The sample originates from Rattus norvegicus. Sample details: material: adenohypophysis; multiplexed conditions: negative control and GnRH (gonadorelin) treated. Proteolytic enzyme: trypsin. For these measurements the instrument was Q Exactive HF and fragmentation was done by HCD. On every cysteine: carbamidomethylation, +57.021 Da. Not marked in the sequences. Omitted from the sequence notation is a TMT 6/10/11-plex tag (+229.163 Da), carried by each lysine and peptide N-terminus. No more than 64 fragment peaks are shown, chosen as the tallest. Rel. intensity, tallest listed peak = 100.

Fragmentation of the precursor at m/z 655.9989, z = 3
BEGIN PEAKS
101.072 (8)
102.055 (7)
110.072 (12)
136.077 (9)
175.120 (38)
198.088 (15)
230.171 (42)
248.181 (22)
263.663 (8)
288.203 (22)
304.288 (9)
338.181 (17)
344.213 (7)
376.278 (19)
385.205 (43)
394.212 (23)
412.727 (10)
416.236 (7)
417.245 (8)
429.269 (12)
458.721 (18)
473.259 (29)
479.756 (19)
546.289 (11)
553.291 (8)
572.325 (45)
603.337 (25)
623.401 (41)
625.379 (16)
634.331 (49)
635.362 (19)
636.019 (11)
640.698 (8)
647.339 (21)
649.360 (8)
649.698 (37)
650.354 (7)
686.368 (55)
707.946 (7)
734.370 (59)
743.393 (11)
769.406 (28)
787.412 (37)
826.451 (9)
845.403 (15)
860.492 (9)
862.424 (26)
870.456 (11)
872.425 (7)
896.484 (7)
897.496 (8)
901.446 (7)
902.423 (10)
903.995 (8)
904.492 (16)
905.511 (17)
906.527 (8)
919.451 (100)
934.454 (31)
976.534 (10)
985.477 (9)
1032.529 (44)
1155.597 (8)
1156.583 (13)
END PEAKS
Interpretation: NEVNTM(ox)LGQSTEELR - 0.99
PTMs: oxidation on M6 | Elemental formula: C77[13C]4H137N22[15N]O31S | Calculated mass: 1964.9676 Da | Share of listed intensity explained: 52% | Precursor neutral mass: 1964.975 Da
Fragment assignments: y1 (175.120), y2 (288.203), y3 (417.245), y4 (546.289), y5 (647.339), y6 (734.370), y7 (862.424), y8 (919.451), y9 (1032.529), b1 (344.213), b2 (473.259), b3 (572.325), b4 (686.368), b5 (787.412), b6 (934.454), y7-NH3 (845.403), y8-H2O (901.446), y8-NH3 (902.423), b5-H2O (769.406), b6-CH4SO (870.456), Q immonium (101.072), E immonium (102.055), tag ion (230.171)